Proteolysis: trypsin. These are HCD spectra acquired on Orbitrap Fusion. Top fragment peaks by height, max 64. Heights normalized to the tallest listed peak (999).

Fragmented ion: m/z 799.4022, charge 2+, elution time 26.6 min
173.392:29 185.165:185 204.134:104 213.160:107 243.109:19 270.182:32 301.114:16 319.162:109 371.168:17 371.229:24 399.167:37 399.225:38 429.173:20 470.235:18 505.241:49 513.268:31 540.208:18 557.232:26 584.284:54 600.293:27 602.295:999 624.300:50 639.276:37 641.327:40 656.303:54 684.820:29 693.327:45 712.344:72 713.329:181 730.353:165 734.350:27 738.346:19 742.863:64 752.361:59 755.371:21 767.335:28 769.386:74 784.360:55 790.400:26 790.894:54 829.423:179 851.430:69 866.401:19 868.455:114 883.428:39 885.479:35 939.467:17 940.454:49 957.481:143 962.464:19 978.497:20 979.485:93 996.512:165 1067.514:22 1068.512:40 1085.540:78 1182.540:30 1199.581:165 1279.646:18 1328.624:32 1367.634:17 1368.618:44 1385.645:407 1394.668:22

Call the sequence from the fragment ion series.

Precursor m/z 799.4022 at 2+ works out to 1596.790 Da neutral mass.

The y series is read from the C-terminus and starts from water plus a proton (19.018):
y2 204.134: +185.116 = possibly G + K (order not shown)
y3 319.162: +115.028 = D
y4 505.241: +186.079 = W
y5 602.295: +97.054 = P
y6 730.353: +128.058 = Q
y7 829.423: +99.070 = V
y8 957.481: +128.058 = Q
y9 1085.540: +128.059 = Q
y10 1199.581: +114.041 = N
y11 1328.624: +129.043 = E
y12 1385.645: +57.021 = G
The whole peptide (MH+) lies 212.15 above the last y ion, matching possibly L/I + V (order not shown)

b ladder as read from the N-terminus, with a proton (1.007) as the base:
b2 213.160: +212.153 = possibly L/I + V (order not shown)
b3 270.182: +57.022 = G
b4 399.225: +129.043 = E
b5 513.268: +114.043 = N
b6 641.327: +128.059 = Q
b7 769.386: +128.059 = Q
b8 868.455: +99.069 = V
b9 996.512: +128.057 = Q
b11 1279.646: +283.134 = possibly P + W (order not shown)
b12 1394.668: +115.022 = D
End of the b ladder to MH+ - H2O: 185.12 = possibly G + K (order not shown)

These steps get as far as <212.153>GENQQVQPWD<185.116>, leaving the gaps open.

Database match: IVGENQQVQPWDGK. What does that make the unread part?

- IV: calculated 212.152, observed 212.153
- GK: calculated 185.116, observed 185.116
Calculated mass 1596.790 Da; observed 1596.790 Da.

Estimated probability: 0.99
Peak assignments: 602.295 -> y5; 1385.645 -> y12; 185.165 -> a2; 713.329 -> y6-NH3; 829.423 -> y7; 730.353 -> y6; 1199.581 -> y10; 996.512 -> b9; 957.481 -> y8; 868.455 -> b8; 319.162 -> y3; 213.160 -> b2; 204.134 -> y2; 979.485 -> b9-NH3; 1085.540 -> y9; 769.386 -> b7; 712.344 -> y6-H2O; 851.430 -> b8-NH3; 742.863 -> y13++; 752.361 -> b7-NH3; 584.284 -> y5-H2O; 656.303 -> y11-NH3++; 790.894 -> prec-NH3++; 624.300 -> b6-NH3; 940.454 -> y8-NH3; 505.241 -> y4; 693.327 -> y12++; 1368.618 -> y12-NH3; 641.327 -> b6; 1068.512 -> y9-NH3; 399.225 -> b4; 399.167 -> int. PWD; 270.182 -> b3; 1328.624 -> y11; 513.268 -> b5; 684.820 -> y12-NH3++; 600.293 -> y10++; 734.350 -> y13-NH3++; 790.400 -> prec-H2O++; 371.229 -> a4; 1394.668 -> b12; 429.173 -> int. GENQ; 978.497 -> b9-H2O; 243.109 -> int. NQ; 1279.646 -> b11; 470.235 -> y8-H2O++; 1367.634 -> y12-H2O; 939.467 -> y8-H2O; 371.168 -> int. NQQ; 301.114 -> int. GEN